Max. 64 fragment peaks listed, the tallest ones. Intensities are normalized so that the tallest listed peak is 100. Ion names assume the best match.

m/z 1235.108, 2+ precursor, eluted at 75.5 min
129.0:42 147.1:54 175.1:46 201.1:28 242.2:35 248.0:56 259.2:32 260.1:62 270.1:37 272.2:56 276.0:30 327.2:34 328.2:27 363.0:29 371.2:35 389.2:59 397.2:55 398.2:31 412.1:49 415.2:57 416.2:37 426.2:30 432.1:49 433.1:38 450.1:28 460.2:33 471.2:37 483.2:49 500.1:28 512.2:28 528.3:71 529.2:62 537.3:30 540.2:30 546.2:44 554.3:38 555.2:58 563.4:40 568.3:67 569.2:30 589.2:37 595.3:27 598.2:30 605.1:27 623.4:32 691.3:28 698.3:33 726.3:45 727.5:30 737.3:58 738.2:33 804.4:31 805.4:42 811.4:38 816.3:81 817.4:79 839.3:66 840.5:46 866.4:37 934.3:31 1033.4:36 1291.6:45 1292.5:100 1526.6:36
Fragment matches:
* 147.1 = y1 +K
* 260.1 = y2 +L
* 389.2 = y3 +E
* 460.2 = y4 +A
* 623.4 = y5 +Y
* 737.3 = y6 +N
* 866.4 = y7 +E
* 598.2 = y10^2 +LSQ
* 1291.6 = y11 +P
* 276.0 = b2 +QF
* 363.0 = b3 +S
* 450.1 = b4 +S
* 563.4 = b5 +L
* 691.3 = b6 +Q
* 129.0 = y1-H2O
* 432.1 = b4-H2O
* 546.2 = b5-NH3
* 804.4 = b7-H2O
* 805.4 = b7-NH3
* 1033.4 = b9-NH3
* 248.0 = a2
* 738.2 = y6 iso1
Sequences that fit:
1. QFSSLQMEVQPLSQENYAELK: 99%
Order not shown by the fragments: Q1-F2, M7-Q10, L12-Q14

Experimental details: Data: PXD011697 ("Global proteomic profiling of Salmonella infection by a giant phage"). This sample is of Salmonella phage SPN3US origin. Peptides were generated by digestion with trypsin. Acquisition instrument: Orbitrap Fusion Lumos. The fragment scans are low resolution (about ±0.5 m/z).